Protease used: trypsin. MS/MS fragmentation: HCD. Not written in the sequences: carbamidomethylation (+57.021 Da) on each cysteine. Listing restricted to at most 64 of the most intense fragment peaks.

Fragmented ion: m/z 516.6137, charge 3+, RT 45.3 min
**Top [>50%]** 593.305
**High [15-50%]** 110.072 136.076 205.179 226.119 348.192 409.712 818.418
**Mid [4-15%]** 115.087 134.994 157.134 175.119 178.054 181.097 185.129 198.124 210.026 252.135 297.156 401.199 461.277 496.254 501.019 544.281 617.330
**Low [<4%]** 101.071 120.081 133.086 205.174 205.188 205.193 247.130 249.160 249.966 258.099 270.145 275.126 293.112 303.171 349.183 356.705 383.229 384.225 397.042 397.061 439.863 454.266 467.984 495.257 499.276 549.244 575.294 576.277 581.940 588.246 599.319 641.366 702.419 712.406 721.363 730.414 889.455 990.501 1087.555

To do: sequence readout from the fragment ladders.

With m/z 516.6137 and charge 3+, the precursor has a neutral mass of 1546.819 Da.

y ions read from the C-terminal end; the starting point is water plus a proton (19.018):
y1 175.119: +156.101 = R
y3 349.183: +174.064 = possibly S + S
y4 496.254: +147.071 = F
y5 593.305: +97.051 = P
y6 721.363: +128.058 = Q
y7 818.418: +97.055 = P
y8 889.455: +71.037 = A
y9 990.501: +101.046 = T
y10 1087.555: +97.054 = P
Difference between MH+ and the last y ion: 460.27 = an unread stretch

The b series goes from the N-terminus, and its starting value is a proton (1.007):
b2 185.129: +184.122 = a gap consistent with A + L/I
b3 348.192: +163.063 = Y
b4 461.277: +113.085 = L/I
b? 730.414: +269.137 = an unread stretch

Combined: <gap 184.122>YLPTAPQPF<gap 174.064>R. These steps give only the mass of each gap. L is written for L/I.

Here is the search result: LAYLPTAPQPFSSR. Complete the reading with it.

The gap of 184.122 is LA, calculated 184.121.
The gap of 174.064 is SS, calculated 174.064.
Whole peptide: calculated 1546.814 Da, measured 1546.819.

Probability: 99%
Peak identities:
mz,ion
175.119,y1
349.183,y3
496.254,y4
593.305,y5
297.156,y5^2
721.363,y6
818.418,y7
409.712,y7^2
889.455,y8
990.501,y9
1087.555,y10
544.281,y10^2
185.129,b2
348.192,b3
461.277,b4
730.414,b7
575.294,y5-H2O
576.277,y5-NH3
401.199,y7-NH3^2
641.366,b6-H2O
712.406,b7-H2O
157.134,a2
702.419,a7
198.124,PQ-CO internal
226.119,PQ internal
252.135,PTA-H2O internal
270.145,PTA internal
383.229,LPTA internal
495.257,PTAPQ internal
101.071,imm Q
120.081,imm F
136.076,imm Y